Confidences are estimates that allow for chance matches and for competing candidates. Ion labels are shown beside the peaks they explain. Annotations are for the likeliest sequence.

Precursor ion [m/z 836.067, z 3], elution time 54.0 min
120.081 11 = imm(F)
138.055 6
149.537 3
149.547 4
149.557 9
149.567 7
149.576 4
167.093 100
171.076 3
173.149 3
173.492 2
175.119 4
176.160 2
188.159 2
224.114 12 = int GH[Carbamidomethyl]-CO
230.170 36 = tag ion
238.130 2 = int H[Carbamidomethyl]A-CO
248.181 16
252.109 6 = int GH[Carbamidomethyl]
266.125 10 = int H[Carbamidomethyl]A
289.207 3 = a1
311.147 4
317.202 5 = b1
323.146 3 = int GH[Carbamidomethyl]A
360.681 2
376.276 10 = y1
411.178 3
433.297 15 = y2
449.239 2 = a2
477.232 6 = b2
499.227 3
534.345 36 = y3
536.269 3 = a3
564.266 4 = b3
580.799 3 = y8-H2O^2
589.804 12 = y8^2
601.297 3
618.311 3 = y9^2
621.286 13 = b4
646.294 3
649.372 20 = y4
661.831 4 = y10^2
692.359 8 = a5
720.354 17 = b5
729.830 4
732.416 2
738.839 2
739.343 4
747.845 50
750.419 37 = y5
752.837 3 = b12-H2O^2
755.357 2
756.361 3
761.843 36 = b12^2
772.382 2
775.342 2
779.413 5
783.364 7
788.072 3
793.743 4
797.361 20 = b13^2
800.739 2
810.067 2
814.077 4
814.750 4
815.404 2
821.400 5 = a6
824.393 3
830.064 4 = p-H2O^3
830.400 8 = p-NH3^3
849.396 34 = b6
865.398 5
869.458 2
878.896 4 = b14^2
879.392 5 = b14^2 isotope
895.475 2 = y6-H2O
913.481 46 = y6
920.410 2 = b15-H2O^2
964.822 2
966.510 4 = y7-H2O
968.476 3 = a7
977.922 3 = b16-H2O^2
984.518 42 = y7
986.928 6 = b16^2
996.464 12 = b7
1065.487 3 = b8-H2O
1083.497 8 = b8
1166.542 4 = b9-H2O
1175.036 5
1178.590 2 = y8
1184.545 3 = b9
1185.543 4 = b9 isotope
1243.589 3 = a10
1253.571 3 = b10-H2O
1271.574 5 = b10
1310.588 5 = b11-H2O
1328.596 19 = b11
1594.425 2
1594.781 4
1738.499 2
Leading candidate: [TMT6plex]-SC[Carbamidomethyl]SGVEFSTSGH[Carbamidomethyl]AYTDTGK[TMT6plex]
Match confidence: 90%
Modified residues: a TMT 6/10/11-plex tag on the N-terminus, carbamidomethylation on C2, carbamidomethylation on H12 and a TMT 6/10/11-plex tag on K19
Molecular formula: C100[13C]8H166N26[15N]2O38S
Monoisotopic mass: 2505.1848 Da
Bond coverage: 18 of 18
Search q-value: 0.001
Observed mass: 2505.179 Da
Order not fixed by the main ion series: none

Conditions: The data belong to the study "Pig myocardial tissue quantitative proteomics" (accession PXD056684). Sample species: Sus scrofa domesticus. The sample: strain: Large White; material: myocardial tissue. The sample was digested using trypsin. Spectra were acquired by HCD fragmentation; the instrument was Orbitrap Fusion.